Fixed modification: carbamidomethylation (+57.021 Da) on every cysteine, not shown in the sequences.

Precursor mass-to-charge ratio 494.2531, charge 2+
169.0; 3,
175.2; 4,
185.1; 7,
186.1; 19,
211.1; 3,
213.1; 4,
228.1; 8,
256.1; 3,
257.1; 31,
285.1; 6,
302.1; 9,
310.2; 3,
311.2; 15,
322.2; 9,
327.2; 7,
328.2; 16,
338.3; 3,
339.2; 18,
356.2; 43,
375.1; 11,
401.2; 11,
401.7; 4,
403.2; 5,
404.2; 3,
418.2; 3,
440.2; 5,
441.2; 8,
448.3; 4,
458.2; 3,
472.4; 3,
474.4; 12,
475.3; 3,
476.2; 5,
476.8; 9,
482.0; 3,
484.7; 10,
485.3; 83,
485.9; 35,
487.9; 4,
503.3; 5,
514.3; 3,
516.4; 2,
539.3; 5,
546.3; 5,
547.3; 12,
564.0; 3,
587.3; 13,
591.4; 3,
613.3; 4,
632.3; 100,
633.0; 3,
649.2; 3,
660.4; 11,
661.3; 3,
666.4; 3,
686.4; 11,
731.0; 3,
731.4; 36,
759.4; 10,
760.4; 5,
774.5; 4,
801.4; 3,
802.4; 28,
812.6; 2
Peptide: ANAVFYFR - high
Chemical formula: C48H66N12O11 | Precursor error: -5.8 ppm | Share of listed intensity explained: 45%
Peak annotations:
169.0; 3 b_2-NH3,
175.2; 4 y_1,
185.1; 7 ?,
186.1; 19 b_2,
211.1; 3 ?,
213.1; 4 ?,
228.1; 8 ?,
256.1; 3 ?,
257.1; 31 b_3,
285.1; 6 ?,
302.1; 9 ?,
310.2; 3 ?,
311.2; 15 ?,
322.2; 9 y_2,
327.2; 7 ?,
328.2; 16 a_4,
338.3; 3 ?,
339.2; 18 b_4-NH3,
356.2; 43 b_4,
375.1; 11 ?,
401.2; 11 ?,
401.7; 4 ?,
403.2; 5 ?,
404.2; 3 ?,
418.2; 3 ?,
440.2; 5 ?,
441.2; 8 ?,
448.3; 4 ?,
458.2; 3 ?,
472.4; 3 ?,
474.4; 12 ?,
475.3; 3 ?,
476.2; 5 ?,
476.8; 9 ?,
482.0; 3 ?,
484.7; 10 ?,
485.3; 83 ?,
485.9; 35 ?,
487.9; 4 ?,
503.3; 5 b_5,
514.3; 3 ?,
516.4; 2 ?,
539.3; 5 ?,
546.3; 5 ?,
547.3; 12 ?,
564.0; 3 ?,
587.3; 13 ?,
591.4; 3 ?,
613.3; 4 ?,
632.3; 100 y_4,
633.0; 3 ?,
649.2; 3 b_6-NH3,
660.4; 11 ?,
661.3; 3 ?,
666.4; 3 b_6,
686.4; 11 ?,
731.0; 3 ?,
731.4; 36 y_5,
759.4; 10 ?,
760.4; 5 ?,
774.5; 4 ?,
801.4; 3 ?,
802.4; 28 y_6,
812.6; 2 ?

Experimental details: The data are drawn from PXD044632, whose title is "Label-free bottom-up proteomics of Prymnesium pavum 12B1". The sample is from Prymnesium parvum. The sample: strain: 12B1; material: lyophilized cell pellet; extract: tryptic peptides (urea/SDS lysate). The digesting enzyme was trypsin. The peptide ions were fragmented by CID; the mass spectrometer was Orbitrap Fusion. MS2 resolution: low (0.5 m/z tolerance).